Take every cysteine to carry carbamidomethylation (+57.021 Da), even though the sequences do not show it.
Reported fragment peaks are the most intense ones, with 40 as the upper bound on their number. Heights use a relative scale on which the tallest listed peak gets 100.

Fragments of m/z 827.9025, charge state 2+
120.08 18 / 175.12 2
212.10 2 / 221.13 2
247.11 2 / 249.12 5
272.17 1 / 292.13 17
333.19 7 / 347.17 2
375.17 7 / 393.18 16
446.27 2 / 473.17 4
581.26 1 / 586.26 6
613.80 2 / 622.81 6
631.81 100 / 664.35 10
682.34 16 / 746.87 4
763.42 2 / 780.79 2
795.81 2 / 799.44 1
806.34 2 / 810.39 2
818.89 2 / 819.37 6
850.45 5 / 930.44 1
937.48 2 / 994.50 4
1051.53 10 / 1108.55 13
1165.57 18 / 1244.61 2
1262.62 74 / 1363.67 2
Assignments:
  175.12 y(1)
  333.19 y(3)
  446.27 y(4)
  664.35 y(6)
  763.42 y(7)
  850.45 y(8)
  937.48 y(9)
  994.50 y(10)
  1051.53 y(11)
  1108.55 y(12)
  1165.57 y(13)
  1262.62 y(14)
  631.81 y(14)^2
  1363.67 y(15)
  682.34 y(15)^2
  292.13 b(3)
  393.18 b(4)
  1244.61 y(14)-18
  622.81 y(14)-18^2
  746.87 y(16)-18^2
  375.17 b(4)-18
  586.26 b(7)-18
  818.89 precursor-18^2
  819.37 precursor-17^2
  212.10 internal PGG
  221.13 internal FT-28
  249.12 internal FT
  120.08 F immonium
Assignment: SGFTPGGGGSSVSMIASR
Reliability: 0.99
Runners-up: none close
Molecular formula: C68H111N21O25S
Theoretical neutral mass: 1653.7781 Da
Mass error: +7.5 ppm
Share of listed intensity explained: 94%
Bond coverage: 13 of 17
Protein match: Nuclear autoantigenic sperm protein (NASP, P49321)
Residues: 680-697
Taxon: Homo sapiens
Observed mass: 1653.790 Da
Stretches of unproven order: S1-F3, S13-M14, A16-S17

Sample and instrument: Organism of origin: Homo sapiens. Fragmented using HCD.